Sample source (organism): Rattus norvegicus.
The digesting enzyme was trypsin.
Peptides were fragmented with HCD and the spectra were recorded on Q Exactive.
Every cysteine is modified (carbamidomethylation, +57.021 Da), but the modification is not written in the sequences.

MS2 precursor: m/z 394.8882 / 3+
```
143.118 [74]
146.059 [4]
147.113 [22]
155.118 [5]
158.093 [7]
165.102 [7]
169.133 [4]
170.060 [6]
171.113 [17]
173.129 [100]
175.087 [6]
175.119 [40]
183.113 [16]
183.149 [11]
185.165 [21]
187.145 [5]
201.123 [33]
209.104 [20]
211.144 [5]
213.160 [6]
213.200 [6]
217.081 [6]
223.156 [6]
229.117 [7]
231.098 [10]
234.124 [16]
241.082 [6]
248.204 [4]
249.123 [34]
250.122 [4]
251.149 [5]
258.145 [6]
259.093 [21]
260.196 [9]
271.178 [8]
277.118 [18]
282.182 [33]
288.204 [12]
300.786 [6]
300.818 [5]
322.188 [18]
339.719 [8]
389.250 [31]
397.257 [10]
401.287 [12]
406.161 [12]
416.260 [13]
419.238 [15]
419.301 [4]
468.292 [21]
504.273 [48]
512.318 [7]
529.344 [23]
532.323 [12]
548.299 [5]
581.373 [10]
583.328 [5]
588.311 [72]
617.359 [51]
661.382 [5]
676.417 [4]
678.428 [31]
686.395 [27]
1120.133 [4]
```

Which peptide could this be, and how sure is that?
FEEVPIAHIK
Confidence: 0.99

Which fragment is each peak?
249.12	a2
389.25	y7^2
678.43	y6
147.11	y1
468.29	y4
277.12	b2
406.16	b3
397.26	y3
581.37	y5
260.20	y2
339.72	y6^2